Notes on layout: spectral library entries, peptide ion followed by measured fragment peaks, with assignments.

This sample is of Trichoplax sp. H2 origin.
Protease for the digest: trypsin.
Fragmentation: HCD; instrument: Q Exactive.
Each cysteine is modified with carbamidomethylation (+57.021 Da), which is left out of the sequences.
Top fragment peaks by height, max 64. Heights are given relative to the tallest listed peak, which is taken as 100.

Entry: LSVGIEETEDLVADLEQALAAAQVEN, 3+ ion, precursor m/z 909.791
200.103|46(int. QA) 201.123|31(b2) 209.055|10 226.083|15
227.066|43 228.134|13(int. QV) 229.118|53(int. DL) 240.097|19(int. EQ-H2O)
243.133|15(int. IE) 244.093|100(y2-H2O) 256.164|11(int. ALA) 258.109|16(int. EQ)
262.103|38(y2) 271.140|31(int. AAQ) 282.180|13(b3-H2O) 286.139|13(int. VAD)
299.171|12(int. AQV) 300.156|15(int. GIE) 311.134|10(int. EQA-H2O) 313.186|12(int. QAL)
329.145|11(int. EQA) 339.202|14(b4-H2O) 342.176|17(int. AAAQ) 357.175|13(int. QVE)
357.212|15(b4) 358.160|11(int. EDL) 361.171|28(y3) 370.208|15(int. AAQV)
371.191|14(int. LEQ) 411.186|13 424.220|9 428.213|12(int. AQVE)
429.197|24(int. GIEE) 441.246|14 442.303|9(a5) 452.285|12(b5-H2O)
455.259|14 468.246|11 470.298|24(b5) 471.220|13(y4-H2O)
489.229|11(y4) 499.251|15 557.256|24 560.270|12(y5)
570.286|11 599.339|10(b6) 628.291|17 631.303|10(y6)
643.327|24 678.848|12 728.374|10(b7) 793.405|12
812.409|11 883.453|13 956.970|33 1055.486|15(b10-H2O)
1073.502|34(b10) 1074.492|13 1154.557|11 1168.577|21(b11-H2O)
1186.580|33(b11) 1267.632|15(b12-H2O) 1285.646|20(b12) 1471.723|30(b14)
How sure: 99%

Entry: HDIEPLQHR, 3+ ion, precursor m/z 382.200
84.045|78(immonium E-H2O) 84.081|86 84.086|4 86.097|78(immonium L/I)
87.056|5 88.040|10(immonium D) 91.055|4 96.755|5
101.071|31(immonium Q) 102.055|24(immonium E) 110.071|59(immonium H) 112.087|5(immonium R-NH3)
119.049|10 120.081|30 129.102|78 130.086|20
136.076|100 141.102|5 147.112|37 157.108|4(y1-H2O)
158.092|4(y1-NH3) 175.119|59(y1) 183.149|4 193.097|4
193.611|18 201.123|11 204.134|25 211.617|4
212.106|6(y3-NH3++) 213.086|16 229.130|4 249.098|4
253.093|23(b2) 254.125|13 266.123|4 271.151|34
272.135|5 289.162|15 312.177|22(y2) 315.653|10
324.121|4 325.693|3(y5++) 329.196|3 341.145|4
348.166|16(b3-H2O) 366.177|18(b3) 368.202|4 386.213|66
390.222|10 401.194|5 418.218|34 422.226|4(y3-H2O)
423.208|14(y3-NH3) 440.235|39(y3) 477.208|6(b4-H2O) 491.237|12
495.218|53(b4) 497.245|16 534.269|4 553.322|8(y4)
630.296|23 631.307|12 650.309|3 778.332|11
How sure: 99%

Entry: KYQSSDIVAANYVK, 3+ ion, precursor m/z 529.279
84.045|21(immonium Q-NH3) 84.082|20(immonium K-NH3) 86.097|100(immonium L/I) 87.056|3(immonium N)
88.040|7(immonium D) 96.754|7 101.072|12(immonium Q) 102.056|4
110.072|15 115.087|4 120.081|7 129.066|3
129.102|25(y1-H2O) 130.087|10(y1-NH3) 133.043|9 136.076|12(immonium Y)
143.082|2 147.113|19(y1) 157.134|14 173.129|8
175.119|10 183.113|6 183.149|2 185.129|7
185.165|2 186.088|3 187.108|3 199.181|3
201.124|4 204.135|3 215.103|2 217.082|4
223.157|2 226.119|13 230.077|2 245.078|2
246.182|3(y2) 249.159|4 254.150|2 261.973|8
275.172|4 297.155|3 383.700|3 409.242|2(y3)
424.207|14 487.262|2 505.276|3(y4-H2O) 540.798|3
551.265|3 558.303|3 577.823|3 594.321|4(y5)
601.301|8 622.299|7 629.336|2 632.831|2
657.847|3 665.361|18(y6) 669.322|3 701.354|9
709.315|12(b6) 736.862|2 764.433|3(y7) 822.398|9(b7)
How sure: 99%

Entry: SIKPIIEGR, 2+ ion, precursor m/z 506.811
72.081|11 73.047|5 74.061|2 76.045|2
84.045|5(immonium E-H2O) 84.081|21(immonium K-NH3) 86.097|14(immonium L/I) 87.135|1
96.756|2 101.072|2 102.055|2(immonium E) 110.072|2
112.087|1(immonium R-NH3) 120.081|17 129.102|100 130.086|2
136.076|6 141.065|2 147.113|7 149.045|2
173.128|17(a2) 175.119|8(y1) 183.150|2 187.071|2
199.108|1 201.123|2(b2) 203.102|2 204.134|2
223.418|1 231.097|7 232.140|8(y2) 233.164|1
246.181|6 255.143|2 261.123|1 261.159|6
270.137|1 272.169|1 286.364|1 301.056|1
342.704|2(y6++) 360.232|1 363.026|1 388.339|1
400.989|1 402.982|13 406.751|12(y7++) 409.220|2
420.991|9 474.266|1(y4) 537.276|5 582.254|1
584.345|1 587.343|2 620.312|2 646.934|1
684.292|2 684.403|58(y6) 685.143|1 719.382|2
735.524|1 812.497|4(y7)
How sure: 98%

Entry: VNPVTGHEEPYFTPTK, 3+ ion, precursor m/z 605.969
127.086|13 129.102|32(y1-H2O) 130.086|16(y1-NH3) 136.076|23(immonium Y)
147.113|24(y1) 159.112|36 169.097|56 169.133|53(int. PV-CO)
171.113|6(int. TP-CO) 175.119|13 185.165|24 186.124|13(a2)
187.107|17 197.092|53(b2-NH3) 197.128|27(int. PV) 199.108|14(int. TP)
201.122|5(int. VT) 213.160|5 214.118|63(b2) 221.128|7
232.633|5 233.128|6 246.630|5 248.160|14(y2)
296.136|12(int. TGH) 311.152|13 327.202|7(y3-H2O) 345.213|100(y3)
375.674|23 424.198|6 427.227|20(y7++) 446.261|19(y4)
464.259|11 491.735|16 492.251|17 534.930|12(y14+++)
535.266|30 554.218|12 568.274|7 593.329|7(y5)
621.298|15(int. PVTGHE) 624.796|7(y10++) 625.296|12 653.297|13
694.826|5(y12-H2O++) 703.833|44(y12++) 750.338|27 753.368|14(y13++)
753.871|17(y13++ isotope) 756.389|5(y6) 792.885|17(y14-H2O++) 801.893|64(y14++)
853.441|43(y7) 872.414|15 897.429|17 983.461|15
1000.466|7 1026.475|19 1111.531|7(y9) 1157.510|5
1240.572|5 1241.551|5 1258.578|7 1406.674|6
How sure: 99%